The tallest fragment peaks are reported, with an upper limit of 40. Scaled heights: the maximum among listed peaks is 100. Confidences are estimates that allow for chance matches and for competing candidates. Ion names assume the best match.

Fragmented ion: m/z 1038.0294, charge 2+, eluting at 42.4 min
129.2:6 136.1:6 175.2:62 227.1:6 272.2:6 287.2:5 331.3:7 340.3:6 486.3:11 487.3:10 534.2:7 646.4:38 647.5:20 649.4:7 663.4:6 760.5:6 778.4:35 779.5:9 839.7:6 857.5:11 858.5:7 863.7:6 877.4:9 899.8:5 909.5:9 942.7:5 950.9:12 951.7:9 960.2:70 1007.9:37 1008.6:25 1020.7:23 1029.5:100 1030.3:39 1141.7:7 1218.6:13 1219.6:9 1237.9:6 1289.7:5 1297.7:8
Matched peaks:
m/z 175.2: y1 +R
m/z 331.3: y2 +R
m/z 857.5: y7
m/z 1297.7: y11
m/z 649.4: y11(2+)
m/z 534.2: b4
m/z 663.4: b5 +E
m/z 778.4: b6 +D
m/z 877.4: b7 +V
m/z 1218.6: b10 +PED
m/z 950.9: b16(2+)
m/z 646.4: b5-NH3
m/z 760.5: b6-H2O
m/z 1029.5: precursor-H2O(2+)
m/z 647.5: b5-NH3 iso1
m/z 779.5: b6 iso1
m/z 858.5: y7 iso1
m/z 1219.6: b10 iso1
Interpretation: YLTREDVPEDIVANERR
P(correct): 0.99
Protein's organism: Mycolicibacterium smegmatis
Precursor neutral mass: 2074.044 Da

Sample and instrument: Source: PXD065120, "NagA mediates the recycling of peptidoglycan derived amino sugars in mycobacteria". Origin (species): Mycolicibacterium smegmatis. Recorded for this sample: material: whole cells; medium: Middlebrook 7H9; time: mid-exponential phase (OD600 0.8); genotype: wild type. Protein digestion was performed with trypsin. Data were collected on Orbitrap Fusion. Fragment tolerance: 0.5 m/z.